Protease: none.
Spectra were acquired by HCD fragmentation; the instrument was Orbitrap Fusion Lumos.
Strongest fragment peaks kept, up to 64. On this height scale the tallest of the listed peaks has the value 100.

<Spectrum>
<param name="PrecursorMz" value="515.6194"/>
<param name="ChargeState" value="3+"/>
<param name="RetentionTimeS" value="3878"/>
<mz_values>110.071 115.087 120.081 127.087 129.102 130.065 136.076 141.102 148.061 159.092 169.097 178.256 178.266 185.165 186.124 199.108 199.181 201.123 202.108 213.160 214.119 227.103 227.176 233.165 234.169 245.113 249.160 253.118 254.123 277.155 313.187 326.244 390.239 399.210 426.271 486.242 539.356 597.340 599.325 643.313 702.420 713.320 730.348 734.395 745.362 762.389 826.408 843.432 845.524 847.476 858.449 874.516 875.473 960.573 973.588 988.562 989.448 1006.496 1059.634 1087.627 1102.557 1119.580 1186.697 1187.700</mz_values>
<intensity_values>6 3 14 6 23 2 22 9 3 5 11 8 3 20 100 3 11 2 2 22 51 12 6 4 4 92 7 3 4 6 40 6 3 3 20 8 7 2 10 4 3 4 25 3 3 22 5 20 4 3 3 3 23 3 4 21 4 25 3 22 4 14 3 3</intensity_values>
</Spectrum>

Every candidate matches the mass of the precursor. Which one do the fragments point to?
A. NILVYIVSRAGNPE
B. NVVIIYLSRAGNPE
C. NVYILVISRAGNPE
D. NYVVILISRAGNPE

NVVIIYLSRAGNPE, option B. The matched b and y ions number 5 for A, 13 for B, 8 for C and 7 for D.

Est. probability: 99%
Fragment ions:
136.076	imm. Y
148.061	y1
185.165	int(VI-CO)
186.124	a2
199.181	int(II-CO)
201.123	int(LS)
213.160	int(VI)
214.119	b2
227.103	y2-H2O
227.176	int(II)
245.113	y2
249.160	int(IY-CO)
277.155	int(IY)
313.187	b3
326.244	int(VII)
390.239	int(IIY)
399.210	int(RAGN)
426.271	b4
539.356	b5
643.313	y6
702.420	b6
713.320	y7-NH3
730.348	y7
826.408	y8-NH3
843.432	y8
1006.496	y9
1102.557	y10-NH3
1119.580	y10
1186.697	b11
1187.700	b11 isotope